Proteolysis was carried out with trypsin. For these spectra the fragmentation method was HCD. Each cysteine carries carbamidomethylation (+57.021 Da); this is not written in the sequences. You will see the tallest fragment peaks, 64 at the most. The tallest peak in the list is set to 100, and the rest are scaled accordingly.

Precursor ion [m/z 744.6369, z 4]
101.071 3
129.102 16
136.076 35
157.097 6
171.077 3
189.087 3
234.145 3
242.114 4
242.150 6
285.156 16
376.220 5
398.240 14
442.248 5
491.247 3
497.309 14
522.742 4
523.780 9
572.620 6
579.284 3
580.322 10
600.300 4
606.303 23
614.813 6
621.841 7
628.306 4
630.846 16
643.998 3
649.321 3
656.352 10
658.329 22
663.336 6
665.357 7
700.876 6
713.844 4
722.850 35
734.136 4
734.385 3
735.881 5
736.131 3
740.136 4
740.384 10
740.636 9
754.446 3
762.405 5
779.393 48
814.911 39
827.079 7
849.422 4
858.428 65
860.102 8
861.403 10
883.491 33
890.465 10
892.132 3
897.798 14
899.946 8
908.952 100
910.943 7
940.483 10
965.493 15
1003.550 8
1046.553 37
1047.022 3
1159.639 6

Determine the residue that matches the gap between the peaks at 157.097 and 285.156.
A residue mass of 128.059, that of glutamine (Q), matches the observed gap of 128.059.

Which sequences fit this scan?
[Carbamyl]-LQLVKEEYITSALESTEEKLHDAASK
Confidence in the match: near certain, 99%

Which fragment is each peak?
y(2) 234.145
y(4) 376.220
y(5) 491.247
y(6) 628.306
y(11)(2+) 614.813
y(12)(2+) 658.329
y(13)(2+) 722.850
y(14)(2+) 779.393
y(15)(2+) 814.911
y(16)(2+) 858.428
y(16)(3+) 572.620
y(17)(2+) 908.952
y(17)(3+) 606.303
y(18)(2+) 965.493
y(18)(3+) 643.998
y(19)(2+) 1047.022
y(22)(3+) 827.079
y(23)(3+) 860.102
y(24)(3+) 897.798
y(25)(3+) 940.483
b(1) 157.097
b(2) 285.156
b(3) 398.240
b(4) 497.309
b(6) 754.446
b(7) 883.491
b(7)(2+) 442.248
b(8) 1046.553
b(8)(2+) 523.780
b(9) 1159.639
b(9)(2+) 580.322
b(10)(2+) 630.846
y(12)-H2O(2+) 649.321
y(13)-H2O(2+) 713.844
y(16)-H2O(2+) 849.422
y(17)-H2O(2+) 899.946
b(10)-H2O(2+) 621.841
b(11)-H2O(2+) 665.357
b(12)-H2O(2+) 700.876
a(1) 129.102
precursor-H2O(4+) 740.136
precursor-NH3(4+) 740.384
internal-TS-H2O 171.077
internal-TS 189.087
internal-QL 242.150
immonium Q 101.071
immonium Y 136.076
precursor-NH3(4+) 13C 740.636